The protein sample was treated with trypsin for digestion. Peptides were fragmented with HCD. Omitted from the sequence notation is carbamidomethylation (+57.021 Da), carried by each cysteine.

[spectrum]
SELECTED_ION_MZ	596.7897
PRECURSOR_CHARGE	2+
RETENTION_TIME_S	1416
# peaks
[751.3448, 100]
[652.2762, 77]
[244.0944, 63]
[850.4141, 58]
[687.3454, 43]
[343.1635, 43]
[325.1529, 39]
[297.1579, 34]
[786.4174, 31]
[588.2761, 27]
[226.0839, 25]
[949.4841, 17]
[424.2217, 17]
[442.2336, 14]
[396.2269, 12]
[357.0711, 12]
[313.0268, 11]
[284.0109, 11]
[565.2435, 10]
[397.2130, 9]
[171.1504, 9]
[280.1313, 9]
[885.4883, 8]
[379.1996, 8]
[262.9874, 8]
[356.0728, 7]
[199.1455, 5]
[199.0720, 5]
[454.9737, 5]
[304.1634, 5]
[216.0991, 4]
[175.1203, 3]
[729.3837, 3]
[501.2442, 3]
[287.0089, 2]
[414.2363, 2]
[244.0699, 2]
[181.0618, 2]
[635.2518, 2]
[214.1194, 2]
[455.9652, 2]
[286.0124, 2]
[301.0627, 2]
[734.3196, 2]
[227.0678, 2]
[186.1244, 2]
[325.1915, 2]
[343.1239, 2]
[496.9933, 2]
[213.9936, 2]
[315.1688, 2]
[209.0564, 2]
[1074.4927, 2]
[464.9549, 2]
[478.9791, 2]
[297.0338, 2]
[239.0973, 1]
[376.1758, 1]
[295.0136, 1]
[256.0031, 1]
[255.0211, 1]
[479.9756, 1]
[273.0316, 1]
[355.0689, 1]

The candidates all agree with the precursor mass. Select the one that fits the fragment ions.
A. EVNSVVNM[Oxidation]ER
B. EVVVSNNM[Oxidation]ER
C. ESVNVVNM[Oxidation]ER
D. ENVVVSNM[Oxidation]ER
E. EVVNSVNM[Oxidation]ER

Answer: D, ENVVVSNM[Oxidation]ER.

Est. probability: 0.99
Fragment ions: int. VV-CO 171.1504, y(1) 175.1203, int. NV-CO 186.1244, int. VV 199.1455, int. NV 214.1194, a(2) 216.0991, b(2)-H2O 226.0839, b(2)-NH3 227.0678, b(2) 244.0944, y(2) 304.1634, a(3) 315.1688, b(3)-H2O 325.1529, b(3) 343.1635, y(6)++ 376.1758, a(4) 414.2363, b(4)-H2O 424.2217, b(4) 442.2336, y(4)-CH4SO 501.2442, y(4) 565.2435, parent-NH3++ 588.2761, y(5)-NH3 635.2518, y(5) 652.2762, y(6)-CH4SO 687.3454, y(6)-NH3 734.3196, y(6) 751.3448, y(7)-CH4SO 786.4174, y(7) 850.4141, y(8)-CH4SO 885.4883, y(8) 949.4841